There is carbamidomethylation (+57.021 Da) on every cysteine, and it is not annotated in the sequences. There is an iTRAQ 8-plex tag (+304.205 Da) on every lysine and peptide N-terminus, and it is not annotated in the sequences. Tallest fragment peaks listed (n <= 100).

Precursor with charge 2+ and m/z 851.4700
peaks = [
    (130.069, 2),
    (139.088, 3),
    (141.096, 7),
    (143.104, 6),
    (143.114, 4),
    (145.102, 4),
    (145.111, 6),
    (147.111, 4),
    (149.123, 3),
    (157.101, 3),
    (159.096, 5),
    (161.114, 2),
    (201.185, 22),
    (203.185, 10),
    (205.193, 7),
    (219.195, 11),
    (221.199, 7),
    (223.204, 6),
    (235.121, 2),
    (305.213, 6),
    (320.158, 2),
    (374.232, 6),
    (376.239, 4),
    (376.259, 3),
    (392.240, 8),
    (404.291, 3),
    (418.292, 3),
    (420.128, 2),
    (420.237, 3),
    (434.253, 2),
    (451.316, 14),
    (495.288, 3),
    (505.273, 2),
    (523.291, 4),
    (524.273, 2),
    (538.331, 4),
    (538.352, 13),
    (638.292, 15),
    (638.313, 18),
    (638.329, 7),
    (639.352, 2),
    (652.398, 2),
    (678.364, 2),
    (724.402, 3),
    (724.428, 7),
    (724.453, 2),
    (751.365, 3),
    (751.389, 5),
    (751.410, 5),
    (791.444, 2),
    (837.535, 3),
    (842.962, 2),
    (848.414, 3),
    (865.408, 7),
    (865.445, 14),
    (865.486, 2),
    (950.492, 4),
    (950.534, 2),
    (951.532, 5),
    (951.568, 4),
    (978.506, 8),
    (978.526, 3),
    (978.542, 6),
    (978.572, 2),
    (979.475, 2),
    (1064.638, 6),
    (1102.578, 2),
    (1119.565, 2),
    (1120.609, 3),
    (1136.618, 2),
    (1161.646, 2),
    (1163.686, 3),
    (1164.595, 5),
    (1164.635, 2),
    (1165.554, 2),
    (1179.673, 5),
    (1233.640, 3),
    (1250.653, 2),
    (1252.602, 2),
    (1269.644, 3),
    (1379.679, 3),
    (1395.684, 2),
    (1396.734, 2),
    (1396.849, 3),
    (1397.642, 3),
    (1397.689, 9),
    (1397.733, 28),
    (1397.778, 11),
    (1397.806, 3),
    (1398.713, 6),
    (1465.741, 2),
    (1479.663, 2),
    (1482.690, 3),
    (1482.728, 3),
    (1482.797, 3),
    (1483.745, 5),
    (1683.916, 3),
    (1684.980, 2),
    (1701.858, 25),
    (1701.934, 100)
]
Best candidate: SMDINLWSK
Confidence: 0.99
Molecular formula: C62[13C]14H124N18[15N]2O21S
Precursor error: -7.4 ppm
Matched intensity: 22%
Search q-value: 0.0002
Taxon: Felis catus
Precursor neutral mass: 1700.925 Da
Order not shown by the fragments: none
Assigned peaks:
305.213  intact tag
392.240  b1
451.316  y1
495.288  a2
505.273  b2-H2O
523.291  b2
538.352  y2
638.313  b3
724.428  y3
751.389  b4
842.962  prec-NH3++
848.414  b5-NH3
865.445  b5
950.534  a6
951.568  y5
978.526  b6
1064.638  y6
1161.646  y7-H2O
1164.595  b7
1179.673  y7
1233.640  b8-H2O

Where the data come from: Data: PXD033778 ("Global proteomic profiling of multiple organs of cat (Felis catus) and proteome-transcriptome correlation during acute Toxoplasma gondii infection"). The sample analysed here came from Felis catus. Sample details: time: 7 days post-infection. Digestion: trypsin. Note that the instrument was TripleTOF 5600.